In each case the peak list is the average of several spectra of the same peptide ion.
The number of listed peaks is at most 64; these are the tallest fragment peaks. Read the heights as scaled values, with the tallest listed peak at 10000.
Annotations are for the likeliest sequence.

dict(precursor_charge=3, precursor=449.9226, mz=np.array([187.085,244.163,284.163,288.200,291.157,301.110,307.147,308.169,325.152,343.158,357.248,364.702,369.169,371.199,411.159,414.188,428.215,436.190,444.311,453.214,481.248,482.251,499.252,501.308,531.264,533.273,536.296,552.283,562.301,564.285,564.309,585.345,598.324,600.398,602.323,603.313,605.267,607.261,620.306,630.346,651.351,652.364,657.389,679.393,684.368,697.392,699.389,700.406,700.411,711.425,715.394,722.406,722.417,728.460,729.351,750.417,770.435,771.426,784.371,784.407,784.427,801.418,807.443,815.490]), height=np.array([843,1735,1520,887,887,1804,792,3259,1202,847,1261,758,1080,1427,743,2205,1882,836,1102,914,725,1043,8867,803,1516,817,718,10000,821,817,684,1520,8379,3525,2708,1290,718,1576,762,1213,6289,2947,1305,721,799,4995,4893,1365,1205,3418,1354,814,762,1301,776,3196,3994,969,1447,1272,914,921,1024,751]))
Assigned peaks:
  284.16 y2 +HK
  371.20 y3 +S
  428.22 y4 +G
  499.25 y5 +A
  598.32 y6 +V
  697.39 y7 +V
  308.17 b3 +HAV
  552.28 b5 +PF
  651.35 b6 +V
  750.42 b7 +V
  481.25 y5-H2O
  291.16 y6-NH3^2
  679.39 y7-H2O
  722.42 a7
  652.36 b6 isotope
Top candidate: HAVPFVVVAGSHK
Confidence in the match: firm, 99%
Mods: none
Calculated monoisotopic mass: 1346.7459 Da
Intensity explained: 46%
Bonds covered: 8 of 12
Residues whose order the peaks leave open: H1-V3, P4-F5, H12-K13

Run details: Sample species: Zea mays. Fragmentation method: CID.